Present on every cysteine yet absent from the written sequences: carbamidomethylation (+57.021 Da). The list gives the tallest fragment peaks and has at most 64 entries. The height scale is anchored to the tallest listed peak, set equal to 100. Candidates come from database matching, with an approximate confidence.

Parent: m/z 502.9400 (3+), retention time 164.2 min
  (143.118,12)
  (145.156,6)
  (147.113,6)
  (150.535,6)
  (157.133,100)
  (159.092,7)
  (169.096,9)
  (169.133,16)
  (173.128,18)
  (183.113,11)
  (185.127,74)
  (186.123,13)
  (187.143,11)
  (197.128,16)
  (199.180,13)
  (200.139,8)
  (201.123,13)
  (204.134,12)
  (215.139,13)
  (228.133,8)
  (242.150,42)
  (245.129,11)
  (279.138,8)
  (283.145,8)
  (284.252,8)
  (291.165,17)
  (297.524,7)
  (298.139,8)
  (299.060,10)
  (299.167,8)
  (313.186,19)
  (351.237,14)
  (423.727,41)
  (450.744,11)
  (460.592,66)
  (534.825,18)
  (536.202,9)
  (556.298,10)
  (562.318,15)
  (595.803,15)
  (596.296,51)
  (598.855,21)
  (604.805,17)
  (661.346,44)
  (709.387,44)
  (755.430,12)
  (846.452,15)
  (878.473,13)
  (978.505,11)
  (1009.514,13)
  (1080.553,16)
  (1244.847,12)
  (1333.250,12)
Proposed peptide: AILQAYHFTGLSGK via the M+1 peak (highly likely)
Explained intensity: 60%; Backbone bonds with an ion: 10 of 13; Protein: Centromere protein O (CENPO, Q9BU64); Organism: Homo sapiens; Measured neutral mass: 1505.798 Da (M+1 peak); Order taken from the database: A1-I2, T9-L11
Ion assignments: y1 at 147.11 | y2 at 204.13 | y3 at 291.17 | y6 at 562.32 | y7 at 709.39 | y8 at 846.45 | y8²⁺ at 423.73 | y9 at 1009.51 | y10 at 1080.55 | y11²⁺ at 604.81 | y12²⁺ at 661.35 | b2 at 185.13 | y2-H2O at 186.12 | y11-H2O²⁺ at 595.80 | y11-NH3²⁺ at 596.30 | a2 at 157.13 | internal LS-CO at 173.13 | internal LS-H2O at 183.11 | internal LS at 201.12 | internal LQ at 242.15 | internal LQA at 313.19

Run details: Derived from Homo sapiens. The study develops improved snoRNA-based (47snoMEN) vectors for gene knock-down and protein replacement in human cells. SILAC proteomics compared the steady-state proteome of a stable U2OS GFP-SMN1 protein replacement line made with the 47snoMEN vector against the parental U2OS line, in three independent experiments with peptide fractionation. Proteolysis: trypsin. Which fragmentation method? HCD.